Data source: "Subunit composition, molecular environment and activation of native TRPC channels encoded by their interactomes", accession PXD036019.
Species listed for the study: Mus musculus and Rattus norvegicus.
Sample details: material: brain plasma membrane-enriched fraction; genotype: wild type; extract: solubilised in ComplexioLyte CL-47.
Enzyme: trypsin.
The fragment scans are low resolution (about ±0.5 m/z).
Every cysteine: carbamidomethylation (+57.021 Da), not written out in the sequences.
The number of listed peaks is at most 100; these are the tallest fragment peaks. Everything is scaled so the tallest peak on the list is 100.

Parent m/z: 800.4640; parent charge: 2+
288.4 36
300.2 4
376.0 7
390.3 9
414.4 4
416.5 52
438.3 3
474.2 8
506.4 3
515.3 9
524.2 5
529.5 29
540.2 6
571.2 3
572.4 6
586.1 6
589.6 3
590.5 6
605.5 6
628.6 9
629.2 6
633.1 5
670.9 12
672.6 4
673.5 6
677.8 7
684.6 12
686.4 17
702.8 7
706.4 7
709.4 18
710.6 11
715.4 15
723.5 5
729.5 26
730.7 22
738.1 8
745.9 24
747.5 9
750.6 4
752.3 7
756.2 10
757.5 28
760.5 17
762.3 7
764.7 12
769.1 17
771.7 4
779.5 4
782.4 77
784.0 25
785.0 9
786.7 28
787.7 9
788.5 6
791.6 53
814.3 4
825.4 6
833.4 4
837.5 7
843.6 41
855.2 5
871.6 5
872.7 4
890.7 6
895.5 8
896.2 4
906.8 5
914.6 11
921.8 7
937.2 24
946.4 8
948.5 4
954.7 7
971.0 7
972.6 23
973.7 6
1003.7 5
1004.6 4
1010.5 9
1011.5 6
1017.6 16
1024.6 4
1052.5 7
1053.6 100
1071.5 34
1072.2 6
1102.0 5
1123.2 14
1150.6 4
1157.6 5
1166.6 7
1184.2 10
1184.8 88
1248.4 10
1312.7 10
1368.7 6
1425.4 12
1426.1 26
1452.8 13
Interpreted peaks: nothing assigned
Best match: none found